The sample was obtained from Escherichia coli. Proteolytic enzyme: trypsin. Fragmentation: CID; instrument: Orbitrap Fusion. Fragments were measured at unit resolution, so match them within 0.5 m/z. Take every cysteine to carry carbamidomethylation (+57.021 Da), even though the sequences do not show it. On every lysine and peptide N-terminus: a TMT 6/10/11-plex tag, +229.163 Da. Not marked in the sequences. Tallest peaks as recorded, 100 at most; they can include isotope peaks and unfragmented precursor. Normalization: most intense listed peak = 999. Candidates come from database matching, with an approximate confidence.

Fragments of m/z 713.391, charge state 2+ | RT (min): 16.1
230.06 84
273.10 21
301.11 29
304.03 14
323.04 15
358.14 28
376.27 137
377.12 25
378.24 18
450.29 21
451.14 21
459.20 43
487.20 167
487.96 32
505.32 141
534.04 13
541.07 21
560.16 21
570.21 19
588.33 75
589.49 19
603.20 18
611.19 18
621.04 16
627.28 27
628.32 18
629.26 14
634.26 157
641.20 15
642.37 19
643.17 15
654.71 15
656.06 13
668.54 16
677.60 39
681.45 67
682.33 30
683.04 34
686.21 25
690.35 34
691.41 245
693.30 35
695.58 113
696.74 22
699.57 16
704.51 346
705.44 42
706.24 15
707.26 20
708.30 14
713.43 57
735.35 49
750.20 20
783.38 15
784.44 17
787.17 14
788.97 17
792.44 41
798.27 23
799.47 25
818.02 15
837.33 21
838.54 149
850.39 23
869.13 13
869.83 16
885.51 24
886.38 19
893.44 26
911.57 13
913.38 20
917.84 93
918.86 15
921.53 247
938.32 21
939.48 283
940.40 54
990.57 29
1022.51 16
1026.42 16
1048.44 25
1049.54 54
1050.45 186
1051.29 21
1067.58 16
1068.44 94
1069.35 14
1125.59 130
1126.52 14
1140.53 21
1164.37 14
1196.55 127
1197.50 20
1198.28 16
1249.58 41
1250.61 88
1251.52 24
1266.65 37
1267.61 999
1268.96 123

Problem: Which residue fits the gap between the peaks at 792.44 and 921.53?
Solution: They sit 129.09 apart, and that matches glutamate (E) (residue mass 129.04).

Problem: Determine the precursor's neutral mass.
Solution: Multiplying (m/z − 1.00728) by 2 gives a neutral mass of 1424.767 Da.

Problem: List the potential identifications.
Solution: AGETFGEEK
Match probability: 99%

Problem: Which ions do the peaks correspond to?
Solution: 376.27 -> y1; 505.32 -> y2; 634.26 -> y3; 691.41 -> y4; 838.54 -> y5; 939.48 -> y6; 1068.44 -> y7; 1125.59 -> y8; 301.11 -> b1; 358.14 -> b2; 487.20 -> b3; 588.33 -> b4; 735.35 -> b5; 792.44 -> b6; 921.53 -> b7; 1050.45 -> b8; 459.20 -> a3; 893.44 -> a7; 704.51 -> parent-H2O++; 377.12 -> y1 M+1; 589.49 -> b4 M+1; 940.40 -> y6 M+1; 1051.29 -> b8 M+1; 1069.35 -> y7 M+1; 1126.52 -> y8 M+1

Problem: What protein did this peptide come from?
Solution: Phosphoenolpyruvate-protein phosphotransferase (ptsI, P08839), residues 61 to 69.

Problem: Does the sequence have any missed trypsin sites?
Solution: There are none.

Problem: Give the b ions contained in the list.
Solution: b1, b2, b3, b4, b5, b6, b7 and b8.

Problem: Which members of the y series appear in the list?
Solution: y1, y2, y3, y4, y5, y6, y7 and y8.